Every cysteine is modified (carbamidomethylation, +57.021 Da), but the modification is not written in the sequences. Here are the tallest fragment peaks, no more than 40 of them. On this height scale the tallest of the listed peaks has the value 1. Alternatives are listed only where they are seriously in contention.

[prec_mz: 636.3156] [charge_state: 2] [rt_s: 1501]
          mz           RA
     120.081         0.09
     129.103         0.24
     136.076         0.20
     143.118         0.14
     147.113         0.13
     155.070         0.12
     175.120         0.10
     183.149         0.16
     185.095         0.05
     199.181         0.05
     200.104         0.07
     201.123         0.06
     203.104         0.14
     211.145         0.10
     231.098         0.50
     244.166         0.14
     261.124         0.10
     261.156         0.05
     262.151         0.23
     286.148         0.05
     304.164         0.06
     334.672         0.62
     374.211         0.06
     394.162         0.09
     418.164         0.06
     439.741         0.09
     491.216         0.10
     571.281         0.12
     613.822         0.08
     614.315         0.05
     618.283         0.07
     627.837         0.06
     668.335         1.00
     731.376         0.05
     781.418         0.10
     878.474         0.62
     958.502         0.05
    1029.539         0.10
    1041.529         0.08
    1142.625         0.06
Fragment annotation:
175.12,y1
262.15,y2
571.28,y5
286.15,y5^2+
668.34,y6
334.67,y6^2+
781.42,y7
878.47,y8
439.74,y8^2+
1041.53,y9
231.10,b2
394.16,b3
491.22,b4
203.10,a2
183.15,internal PL-CO
211.15,internal PL
261.12,internal YP
374.21,internal YPL
136.08,immonium Y
ID: TEYPLPPPDSR
Estimated probability: 0.99
Next best: none
Elemental formula: C57H86N14O19 | Calculated monoisotopic mass: 1270.6194 Da | Error: -2.1 ppm | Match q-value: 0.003 | Termini: one end was not made by the enzyme

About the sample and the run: Peptides were produced with trypsin as the protease. Instrument: LTQ Orbitrap Elite; fragmentation: HCD.